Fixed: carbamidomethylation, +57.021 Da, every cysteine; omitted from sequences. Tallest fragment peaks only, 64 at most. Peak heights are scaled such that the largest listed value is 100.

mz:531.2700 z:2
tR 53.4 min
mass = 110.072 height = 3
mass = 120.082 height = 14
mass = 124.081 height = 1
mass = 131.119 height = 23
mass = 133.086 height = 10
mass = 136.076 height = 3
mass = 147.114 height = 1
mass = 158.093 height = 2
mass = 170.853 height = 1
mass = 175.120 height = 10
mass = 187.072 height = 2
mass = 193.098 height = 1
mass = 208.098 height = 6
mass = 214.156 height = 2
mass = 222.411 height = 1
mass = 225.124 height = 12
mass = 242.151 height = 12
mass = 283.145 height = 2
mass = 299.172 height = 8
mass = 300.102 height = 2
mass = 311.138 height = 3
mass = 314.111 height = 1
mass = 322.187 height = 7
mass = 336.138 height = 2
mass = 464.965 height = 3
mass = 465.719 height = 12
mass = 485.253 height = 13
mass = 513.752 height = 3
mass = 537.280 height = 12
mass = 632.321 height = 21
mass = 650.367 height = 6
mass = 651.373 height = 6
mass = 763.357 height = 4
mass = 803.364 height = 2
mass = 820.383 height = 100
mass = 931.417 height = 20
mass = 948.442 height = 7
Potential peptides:
* LQGMFYFR | 99%
Modifications: none; Theoretical neutral mass: 1060.5164 Da; Explained intensity: 72%; Backbone bonds with an ion: 7 of 7; Measured neutral mass: 1060.525 Da; Residues whose order the peaks leave open: none
Marked peaks: {"820.383": "y6", "632.321": "y4", "931.417": "y7-NH3", "120.082": "imm F", "485.253": "y3", "242.151": "b2", "225.124": "b2-NH3", "175.120": "y1", "299.172": "b3", "322.187": "y2", "948.442": "y7", "763.357": "y5", "136.076": "imm Y", "311.138": "FY internal", "283.145": "FY-CO internal", "336.138": "GMF internal", "803.364": "y6-NH3", "214.156": "a2", "158.093": "y1-NH3"}

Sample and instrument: Species sampled: Homo sapiens. The experiment used HCD for fragmentation.